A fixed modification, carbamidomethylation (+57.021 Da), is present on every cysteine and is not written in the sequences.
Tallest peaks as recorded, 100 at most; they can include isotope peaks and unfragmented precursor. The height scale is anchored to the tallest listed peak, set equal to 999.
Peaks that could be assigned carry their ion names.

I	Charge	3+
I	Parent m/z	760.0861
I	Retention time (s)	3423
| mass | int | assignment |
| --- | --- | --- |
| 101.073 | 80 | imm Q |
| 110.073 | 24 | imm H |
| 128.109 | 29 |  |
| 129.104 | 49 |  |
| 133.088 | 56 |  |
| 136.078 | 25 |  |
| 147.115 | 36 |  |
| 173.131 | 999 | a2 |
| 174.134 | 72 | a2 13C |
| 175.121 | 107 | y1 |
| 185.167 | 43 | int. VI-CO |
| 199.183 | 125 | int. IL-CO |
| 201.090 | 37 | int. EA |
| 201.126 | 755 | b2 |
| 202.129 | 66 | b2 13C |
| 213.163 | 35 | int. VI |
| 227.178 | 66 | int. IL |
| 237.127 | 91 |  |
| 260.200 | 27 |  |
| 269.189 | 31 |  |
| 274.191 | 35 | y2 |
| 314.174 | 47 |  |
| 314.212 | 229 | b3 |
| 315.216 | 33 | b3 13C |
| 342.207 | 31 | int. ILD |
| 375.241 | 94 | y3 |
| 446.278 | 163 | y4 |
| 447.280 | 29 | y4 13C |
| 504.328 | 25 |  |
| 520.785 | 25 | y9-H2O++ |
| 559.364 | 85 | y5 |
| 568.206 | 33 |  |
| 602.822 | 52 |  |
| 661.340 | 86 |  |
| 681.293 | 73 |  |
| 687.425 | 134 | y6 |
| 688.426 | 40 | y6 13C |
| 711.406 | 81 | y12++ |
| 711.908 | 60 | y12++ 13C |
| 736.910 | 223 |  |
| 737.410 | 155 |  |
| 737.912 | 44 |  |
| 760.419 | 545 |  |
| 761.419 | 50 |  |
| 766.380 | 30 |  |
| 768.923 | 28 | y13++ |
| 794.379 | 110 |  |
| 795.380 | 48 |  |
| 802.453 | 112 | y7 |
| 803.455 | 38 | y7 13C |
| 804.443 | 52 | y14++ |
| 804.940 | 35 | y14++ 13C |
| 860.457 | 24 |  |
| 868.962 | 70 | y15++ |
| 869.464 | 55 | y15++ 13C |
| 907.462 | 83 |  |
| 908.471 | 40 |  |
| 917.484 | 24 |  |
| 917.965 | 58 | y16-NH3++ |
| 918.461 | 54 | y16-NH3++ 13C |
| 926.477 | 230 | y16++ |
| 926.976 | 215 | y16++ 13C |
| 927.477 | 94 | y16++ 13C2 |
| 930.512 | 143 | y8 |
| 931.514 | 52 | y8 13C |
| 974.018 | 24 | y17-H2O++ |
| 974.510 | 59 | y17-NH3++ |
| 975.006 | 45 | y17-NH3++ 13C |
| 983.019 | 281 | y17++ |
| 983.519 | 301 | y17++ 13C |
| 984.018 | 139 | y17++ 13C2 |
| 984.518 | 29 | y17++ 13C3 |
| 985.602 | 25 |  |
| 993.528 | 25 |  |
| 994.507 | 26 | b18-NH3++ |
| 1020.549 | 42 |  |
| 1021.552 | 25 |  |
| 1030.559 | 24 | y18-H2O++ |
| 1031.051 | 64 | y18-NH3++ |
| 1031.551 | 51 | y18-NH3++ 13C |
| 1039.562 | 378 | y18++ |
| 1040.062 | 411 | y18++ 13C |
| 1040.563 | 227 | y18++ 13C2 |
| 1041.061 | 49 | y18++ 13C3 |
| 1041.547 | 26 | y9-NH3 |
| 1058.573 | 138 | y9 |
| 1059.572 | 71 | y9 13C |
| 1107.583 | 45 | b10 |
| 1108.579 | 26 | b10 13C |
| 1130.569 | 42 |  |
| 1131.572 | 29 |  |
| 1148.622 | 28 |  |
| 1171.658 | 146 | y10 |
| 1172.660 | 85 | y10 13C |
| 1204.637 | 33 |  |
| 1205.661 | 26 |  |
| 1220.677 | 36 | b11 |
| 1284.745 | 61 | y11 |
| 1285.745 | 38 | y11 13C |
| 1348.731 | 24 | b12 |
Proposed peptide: TVILDEADHLLQQDQLATVR, probability 99%
Modifications: none; Molecular formula: C98H164N28O34; Monoisotopic mass: 2277.1965 Da; Precursor error: +17.5 ppm; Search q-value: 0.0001

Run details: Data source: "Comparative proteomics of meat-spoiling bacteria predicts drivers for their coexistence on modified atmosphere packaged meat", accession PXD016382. Sample conditions: material: bacterial cells; medium: meat simulation medium; time: exponential growth phase. Proteolysis was carried out with trypsin. Recorded with HCD fragmentation (instrument: Q Exactive HF-X).